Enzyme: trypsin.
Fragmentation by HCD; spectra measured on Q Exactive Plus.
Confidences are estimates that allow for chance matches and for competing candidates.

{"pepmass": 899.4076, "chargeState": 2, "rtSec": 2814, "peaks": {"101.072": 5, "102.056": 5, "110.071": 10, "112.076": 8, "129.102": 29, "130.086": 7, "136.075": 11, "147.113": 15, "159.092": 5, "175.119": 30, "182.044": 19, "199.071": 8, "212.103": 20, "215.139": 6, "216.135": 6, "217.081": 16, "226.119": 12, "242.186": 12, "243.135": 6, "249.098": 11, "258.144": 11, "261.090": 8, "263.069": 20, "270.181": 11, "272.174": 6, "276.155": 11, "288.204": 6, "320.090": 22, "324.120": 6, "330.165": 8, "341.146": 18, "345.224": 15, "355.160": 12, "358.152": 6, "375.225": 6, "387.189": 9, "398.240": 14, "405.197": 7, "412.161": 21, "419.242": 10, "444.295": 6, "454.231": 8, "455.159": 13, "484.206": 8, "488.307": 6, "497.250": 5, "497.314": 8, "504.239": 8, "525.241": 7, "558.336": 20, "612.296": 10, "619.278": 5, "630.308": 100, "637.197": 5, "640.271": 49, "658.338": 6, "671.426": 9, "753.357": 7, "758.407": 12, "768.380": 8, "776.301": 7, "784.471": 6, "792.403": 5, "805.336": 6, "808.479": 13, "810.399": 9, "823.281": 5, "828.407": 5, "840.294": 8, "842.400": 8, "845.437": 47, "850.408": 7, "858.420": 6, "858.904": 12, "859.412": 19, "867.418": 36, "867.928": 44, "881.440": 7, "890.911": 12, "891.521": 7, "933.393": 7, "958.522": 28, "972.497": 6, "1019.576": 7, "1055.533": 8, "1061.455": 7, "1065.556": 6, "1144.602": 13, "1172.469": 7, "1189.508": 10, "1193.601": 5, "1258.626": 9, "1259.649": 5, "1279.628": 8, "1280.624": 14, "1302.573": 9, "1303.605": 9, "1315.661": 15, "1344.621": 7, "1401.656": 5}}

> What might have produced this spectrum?
DM[+15.9949]GYGNWISKPQEEK
Posterior probability: 0.99

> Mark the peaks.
[(101.072, "immonium Q"), (102.056, "immonium E"), (129.102, "y1-H2O"), (130.086, "y1-NH3"), (136.075, "immonium Y"), (147.113, "y1"), (159.092, "immonium W"), (199.071, "b2-CH4SO"), (258.144, "y2-H2O"), (263.069, "b2"), (276.155, "y2"), (320.090, "b3"), (355.160, "internal-PQE"), (358.152, "internal-GNW"), (387.189, "y3-H2O"), (405.197, "y3"), (484.206, "internal-PQEE"), (612.296, "y5-H2O"), (630.308, "y5"), (637.197, "b6-NH3"), (658.338, "y11++"), (758.407, "y6"), (768.380, "y13++"), (776.301, "b7-CH4SO"), (823.281, "b7-NH3"), (828.407, "y7-NH3"), (840.294, "b7"), (845.437, "y7"), (958.522, "y8"), (1144.602, "y9"), (1258.626, "y10"), (1315.661, "y11")]
Another precursor seems to contribute: SELEEQQM[+15.9949]HLNVGLR (2+), giving y1 175.119, b2 217.081, y2 288.204, b3 330.165, y3 345.224, y4 444.295, y5 558.336, y7 808.479